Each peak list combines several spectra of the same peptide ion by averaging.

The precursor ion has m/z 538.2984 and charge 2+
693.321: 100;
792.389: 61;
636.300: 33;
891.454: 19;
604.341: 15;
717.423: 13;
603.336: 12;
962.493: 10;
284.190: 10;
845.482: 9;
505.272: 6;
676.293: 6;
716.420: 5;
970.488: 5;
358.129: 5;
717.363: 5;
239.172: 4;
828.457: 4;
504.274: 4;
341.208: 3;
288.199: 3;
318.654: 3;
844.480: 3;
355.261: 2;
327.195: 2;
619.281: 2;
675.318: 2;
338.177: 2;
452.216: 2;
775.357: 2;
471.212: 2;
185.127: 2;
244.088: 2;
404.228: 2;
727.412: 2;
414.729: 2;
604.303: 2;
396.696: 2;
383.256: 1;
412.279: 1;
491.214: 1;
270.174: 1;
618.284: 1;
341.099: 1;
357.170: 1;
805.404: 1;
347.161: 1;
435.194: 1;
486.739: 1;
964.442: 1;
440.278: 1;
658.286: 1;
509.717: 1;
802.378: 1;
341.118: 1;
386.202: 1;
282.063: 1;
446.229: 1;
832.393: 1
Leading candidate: LAVVGPSNYR, probability 0.99
Modifications: none
Molecular formula: C48H78N14O14
Cleavages seen: 7 of 9
Fragment annotation:
693.321: 100 [y6];
792.389: 61 [y7];
636.300: 33 [y5];
891.454: 19 [y8];
604.341: 15 [unassigned];
717.423: 13 [unassigned];
603.336: 12 [unassigned];
962.493: 10 [y9];
284.190: 10 [b3];
845.482: 9 [unassigned];
505.272: 6 [unassigned];
676.293: 6 [y6-NH3];
716.420: 5 [unassigned];
970.488: 5 [unassigned];
358.129: 5 [unassigned];
717.363: 5 [unassigned];
239.172: 4 [unassigned];
828.457: 4 [unassigned];
504.274: 4 [unassigned];
341.208: 3 [unassigned];
288.199: 3 [unassigned];
318.654: 3 [y5 2+];
844.480: 3 [unassigned];
355.261: 2 [a4];
327.195: 2 [internal-AVVG];
619.281: 2 [y5-NH3];
675.318: 2 [y6-H2O];
338.177: 2 [y2];
452.216: 2 [y3];
775.357: 2 [y7-NH3];
471.212: 2 [unassigned];
185.127: 2 [b2];
244.088: 2 [unassigned];
404.228: 2 [unassigned];
727.412: 2 [unassigned];
414.729: 2 [unassigned];
604.303: 2 [unassigned];
396.696: 2 [y7 2+];
383.256: 1 [b4];
412.279: 1 [a5];
491.214: 1 [unassigned];
270.174: 1 [internal-AVV];
618.284: 1 [y5-H2O];
341.099: 1 [unassigned];
357.170: 1 [unassigned];
805.404: 1 [unassigned];
347.161: 1 [y6 2+];
435.194: 1 [y3-NH3];
486.739: 1 [unassigned];
964.442: 1 [unassigned];
440.278: 1 [b5];
658.286: 1 [unassigned];
509.717: 1 [unassigned];
802.378: 1 [unassigned];
341.118: 1 [unassigned];
386.202: 1 [unassigned];
282.063: 1 [unassigned];
446.229: 1 [y8 2+];
832.393: 1 [unassigned]

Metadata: The sample was taken from Zea mays. Note that fragmentation was by CID.